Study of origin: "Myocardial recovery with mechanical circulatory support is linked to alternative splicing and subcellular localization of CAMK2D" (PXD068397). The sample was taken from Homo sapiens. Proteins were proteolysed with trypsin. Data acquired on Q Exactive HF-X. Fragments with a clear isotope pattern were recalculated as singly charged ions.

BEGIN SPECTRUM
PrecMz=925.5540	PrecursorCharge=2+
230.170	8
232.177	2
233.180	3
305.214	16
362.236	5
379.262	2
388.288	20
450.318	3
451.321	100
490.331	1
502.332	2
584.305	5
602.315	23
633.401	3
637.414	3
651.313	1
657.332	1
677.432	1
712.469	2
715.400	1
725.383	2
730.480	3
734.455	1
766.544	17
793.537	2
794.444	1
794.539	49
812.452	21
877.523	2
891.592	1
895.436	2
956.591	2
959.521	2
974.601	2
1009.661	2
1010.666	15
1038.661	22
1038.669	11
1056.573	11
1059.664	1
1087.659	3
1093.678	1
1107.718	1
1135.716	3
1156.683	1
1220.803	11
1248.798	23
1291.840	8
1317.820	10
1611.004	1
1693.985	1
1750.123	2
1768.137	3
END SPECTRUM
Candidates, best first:
1. (tmtpro)-GK(tmtpro)PFPIC(triox)K(tmtpro) (strong, 90%)
Calculated mass: 1849.0953 Da
Precursor mass error: -1.0 ppm
Intensity explained: 75%
Backbone bonds with an ion: 7 of 7
From protein: Titin (TTN, Q8WZ42)
Location: 31089-31096
Observed mass: 1849.093 Da
Interpreted peaks: 305.214 intact tag | 362.236 b1 | 451.321 y1 | 584.305 y2-H2O | 602.315 y2 | 677.432 internal K(tmtpro)PF | 715.400 y3 | 766.544 a2 | 794.444 y4-H2O | 794.539 b2 | 812.452 y4 | 891.592 b3 | 959.521 y5 | 1010.666 a4 | 1038.661 b4 | 1056.573 y6 | 1107.718 a5 | 1135.716 b5 | 1220.803 a6 | 1248.798 b6